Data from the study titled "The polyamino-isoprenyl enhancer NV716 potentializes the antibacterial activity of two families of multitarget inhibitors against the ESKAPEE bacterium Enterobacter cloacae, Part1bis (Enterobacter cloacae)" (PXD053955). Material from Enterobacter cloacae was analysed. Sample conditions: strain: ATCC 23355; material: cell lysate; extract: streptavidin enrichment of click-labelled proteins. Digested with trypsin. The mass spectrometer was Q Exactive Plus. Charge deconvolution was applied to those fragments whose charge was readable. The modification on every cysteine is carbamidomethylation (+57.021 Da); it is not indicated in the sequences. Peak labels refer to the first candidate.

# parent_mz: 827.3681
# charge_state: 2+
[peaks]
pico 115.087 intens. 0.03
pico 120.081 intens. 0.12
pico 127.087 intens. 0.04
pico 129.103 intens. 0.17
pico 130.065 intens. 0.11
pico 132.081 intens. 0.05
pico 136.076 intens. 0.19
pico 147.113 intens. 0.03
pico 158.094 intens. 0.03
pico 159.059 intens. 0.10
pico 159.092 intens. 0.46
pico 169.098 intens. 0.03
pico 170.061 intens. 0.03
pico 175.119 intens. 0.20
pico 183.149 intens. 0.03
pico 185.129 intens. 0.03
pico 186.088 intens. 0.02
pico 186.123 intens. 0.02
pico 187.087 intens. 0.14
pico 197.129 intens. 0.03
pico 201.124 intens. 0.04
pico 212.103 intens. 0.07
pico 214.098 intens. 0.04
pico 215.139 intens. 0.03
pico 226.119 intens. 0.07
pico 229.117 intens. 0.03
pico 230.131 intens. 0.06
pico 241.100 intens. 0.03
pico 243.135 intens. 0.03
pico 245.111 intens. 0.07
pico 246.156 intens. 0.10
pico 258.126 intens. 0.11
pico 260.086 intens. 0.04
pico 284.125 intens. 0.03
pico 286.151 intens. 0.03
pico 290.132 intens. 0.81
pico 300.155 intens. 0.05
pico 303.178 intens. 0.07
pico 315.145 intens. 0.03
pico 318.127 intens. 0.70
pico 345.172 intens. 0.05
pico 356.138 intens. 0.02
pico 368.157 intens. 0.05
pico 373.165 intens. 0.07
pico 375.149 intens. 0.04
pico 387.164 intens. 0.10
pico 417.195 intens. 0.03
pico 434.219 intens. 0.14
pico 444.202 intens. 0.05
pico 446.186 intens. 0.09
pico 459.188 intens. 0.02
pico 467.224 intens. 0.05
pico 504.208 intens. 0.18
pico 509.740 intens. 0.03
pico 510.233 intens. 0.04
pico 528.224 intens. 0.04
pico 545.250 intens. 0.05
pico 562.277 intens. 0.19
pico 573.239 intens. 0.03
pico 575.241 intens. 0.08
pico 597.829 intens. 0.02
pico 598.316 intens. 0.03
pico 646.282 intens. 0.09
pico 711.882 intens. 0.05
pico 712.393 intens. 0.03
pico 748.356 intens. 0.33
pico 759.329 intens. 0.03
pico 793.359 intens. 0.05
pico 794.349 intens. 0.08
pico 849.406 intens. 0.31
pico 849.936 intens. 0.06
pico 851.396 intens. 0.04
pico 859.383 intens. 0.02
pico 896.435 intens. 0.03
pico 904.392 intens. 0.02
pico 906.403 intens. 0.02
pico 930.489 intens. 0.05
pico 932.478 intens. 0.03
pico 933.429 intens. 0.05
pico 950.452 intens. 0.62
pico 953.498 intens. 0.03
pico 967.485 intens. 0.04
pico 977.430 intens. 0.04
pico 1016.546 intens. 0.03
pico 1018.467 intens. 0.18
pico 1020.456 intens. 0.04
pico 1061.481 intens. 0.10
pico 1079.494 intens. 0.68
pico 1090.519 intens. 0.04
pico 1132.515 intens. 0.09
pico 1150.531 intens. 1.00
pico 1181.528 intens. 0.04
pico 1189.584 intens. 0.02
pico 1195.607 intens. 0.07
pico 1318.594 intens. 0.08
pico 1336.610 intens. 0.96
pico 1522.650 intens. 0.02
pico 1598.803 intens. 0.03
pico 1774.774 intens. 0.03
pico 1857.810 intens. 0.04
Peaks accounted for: y9+ at 1150.53; y10+ at 1336.61; a2+ at 290.13; b2+ at 318.13; y8+ at 1079.49; y7+ at 950.45; imm(W) at 159.09; y5+ at 748.36; y6+ at 849.41; y1+ at 175.12; y4+ at 562.28; b3+ at 504.21; y3+ at 434.22; internal WA at 258.13; internal WAE at 387.16; y8-H2O+ at 1061.48; y9-H2O+ at 1132.52; internal WQM at 446.19; b4+ at 575.24; y10-H2O+ at 1318.59; y2+ at 303.18; internal WW at 373.17; internal WA-CO at 230.13; y4-NH3+ at 545.25; internal WWA at 444.20; y7-NH3+ at 933.43; internal WW-CO at 345.17; internal WQ at 315.15; y1-NH3+ at 158.09; y3-NH3+ at 417.20; y2-NH3+ at 286.15
Best candidate: MWWAETTWQMQR
Posterior probability: 0.99
Modifications: none
Chemical formula: C75H104N20O19S2
Calculated monoisotopic mass: 1652.7228 Da
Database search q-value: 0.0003
Species: Enterobacter cloacae
Measured neutral mass: 1652.722 Da